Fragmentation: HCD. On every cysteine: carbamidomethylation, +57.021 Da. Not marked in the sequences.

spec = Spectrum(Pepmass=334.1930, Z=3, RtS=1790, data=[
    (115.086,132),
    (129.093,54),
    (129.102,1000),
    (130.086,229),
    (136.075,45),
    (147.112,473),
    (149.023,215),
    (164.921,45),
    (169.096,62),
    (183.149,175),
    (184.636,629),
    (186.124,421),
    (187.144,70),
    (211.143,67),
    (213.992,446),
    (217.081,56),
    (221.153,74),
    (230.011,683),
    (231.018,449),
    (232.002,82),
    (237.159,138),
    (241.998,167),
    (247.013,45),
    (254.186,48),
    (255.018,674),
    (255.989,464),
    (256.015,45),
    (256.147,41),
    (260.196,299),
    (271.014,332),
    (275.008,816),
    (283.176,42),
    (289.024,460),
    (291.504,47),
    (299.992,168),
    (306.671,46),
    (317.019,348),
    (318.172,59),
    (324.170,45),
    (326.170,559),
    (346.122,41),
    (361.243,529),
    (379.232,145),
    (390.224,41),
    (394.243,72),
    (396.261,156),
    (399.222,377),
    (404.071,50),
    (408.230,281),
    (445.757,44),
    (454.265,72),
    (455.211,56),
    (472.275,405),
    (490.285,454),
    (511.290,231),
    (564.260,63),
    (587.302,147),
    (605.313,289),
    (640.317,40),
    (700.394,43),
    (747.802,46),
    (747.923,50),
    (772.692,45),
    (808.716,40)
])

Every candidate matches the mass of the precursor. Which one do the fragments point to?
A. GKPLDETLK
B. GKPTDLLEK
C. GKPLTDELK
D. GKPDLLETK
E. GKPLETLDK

A, peptide GKPLDETLK.

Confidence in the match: very high
Peak assignments: y1-H2O 129.102; y1-NH3 130.086; y1 147.112; b2-NH3 169.096; b2 186.124; b5^2 256.147; y2 260.196; b3 283.176; int(PLD) 326.170; int(DET) 346.122; y3 361.243; b4-NH3 379.232; b4 396.261; y7-H2O^2 399.222; y7^2 408.230; int(KPLD) 454.265; int(PLDE) 455.211; y8^2 472.275; y4 490.285; b5 511.290; y5-H2O 587.302; y5 605.313; y6-H2O 700.394